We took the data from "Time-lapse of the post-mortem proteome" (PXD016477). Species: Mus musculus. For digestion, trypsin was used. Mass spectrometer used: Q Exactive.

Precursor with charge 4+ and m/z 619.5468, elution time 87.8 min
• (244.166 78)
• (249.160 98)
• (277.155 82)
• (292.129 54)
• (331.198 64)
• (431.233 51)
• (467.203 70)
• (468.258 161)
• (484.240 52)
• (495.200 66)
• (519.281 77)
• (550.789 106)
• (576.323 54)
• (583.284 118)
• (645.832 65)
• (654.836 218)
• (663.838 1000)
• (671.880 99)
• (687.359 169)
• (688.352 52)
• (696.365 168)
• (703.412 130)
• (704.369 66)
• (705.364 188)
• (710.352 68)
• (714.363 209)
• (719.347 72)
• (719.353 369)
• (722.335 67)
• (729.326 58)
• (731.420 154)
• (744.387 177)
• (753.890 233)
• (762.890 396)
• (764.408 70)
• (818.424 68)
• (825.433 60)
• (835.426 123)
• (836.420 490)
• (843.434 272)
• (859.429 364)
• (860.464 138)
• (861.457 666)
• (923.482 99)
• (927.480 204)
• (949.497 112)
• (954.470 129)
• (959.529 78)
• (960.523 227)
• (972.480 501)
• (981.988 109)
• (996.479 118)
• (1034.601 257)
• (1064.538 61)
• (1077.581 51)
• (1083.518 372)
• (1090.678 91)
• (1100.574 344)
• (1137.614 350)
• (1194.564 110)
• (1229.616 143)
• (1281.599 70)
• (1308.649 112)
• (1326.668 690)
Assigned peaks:
y2	244.166
y3	331.198
y4	468.258
y5	583.284
y6	696.365
y7	843.434
y8	972.480
y9	1100.574
y9^2	550.789
y10	1229.616
y11	1326.668
y11^2	663.838
y12^2	714.363
y13^2	762.890
y14^2	836.420
y16^2	981.988
y7-H2O	825.433
y8-H2O	954.470
y11-H2O	1308.649
y11-H2O^2	654.836
y12-H2O^2	705.364
y13-H2O^2	753.890
b5-H2O	495.200
internal-YQ	292.129
internal-PEKE	484.240
internal-PWYQF	722.335
Interpretation: GDGPWYQFPTPEKEFIDHSPK
Confidence: confident, 99%
Chemical formula: C116H159N27O34; Theoretical neutral mass: 2474.1543 Da; Mass error: +1.5 ppm; Bond coverage: 14 of 20; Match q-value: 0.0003; Protein's organism: Mus musculus; Neutral mass: 2474.158 Da; Order taken from the database: G1-W5, Y6-Q7, P20-K21